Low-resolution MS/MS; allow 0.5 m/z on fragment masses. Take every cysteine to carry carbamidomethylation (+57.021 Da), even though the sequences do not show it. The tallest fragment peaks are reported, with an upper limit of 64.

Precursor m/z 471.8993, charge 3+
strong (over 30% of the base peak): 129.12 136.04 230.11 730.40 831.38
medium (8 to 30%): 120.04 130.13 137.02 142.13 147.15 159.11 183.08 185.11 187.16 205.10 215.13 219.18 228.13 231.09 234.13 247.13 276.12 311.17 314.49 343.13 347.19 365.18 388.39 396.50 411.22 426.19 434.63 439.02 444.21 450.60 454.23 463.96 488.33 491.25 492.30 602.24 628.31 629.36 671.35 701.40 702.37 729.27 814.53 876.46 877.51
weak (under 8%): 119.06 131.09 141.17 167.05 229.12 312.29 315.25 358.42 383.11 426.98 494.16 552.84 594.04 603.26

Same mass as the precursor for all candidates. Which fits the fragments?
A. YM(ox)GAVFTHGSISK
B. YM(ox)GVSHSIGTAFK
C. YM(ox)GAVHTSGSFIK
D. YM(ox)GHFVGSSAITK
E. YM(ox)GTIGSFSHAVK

Answer: A

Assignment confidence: 0.99
Peaks accounted for: y1 (147.15); y2 (234.13); y3 (347.19); y5 (491.25); y6 (628.31); y7^2 (365.18); y8 (876.46); y9^2 (488.33); b2 (311.17); b6^2 (343.13); y1-18 (129.12); y8^2 or b4 (439.02); Imm-F (120.04); Imm-Y (136.04); y5 M+1 (492.30); y6 M+1 (629.36); y8 M+1 (877.51)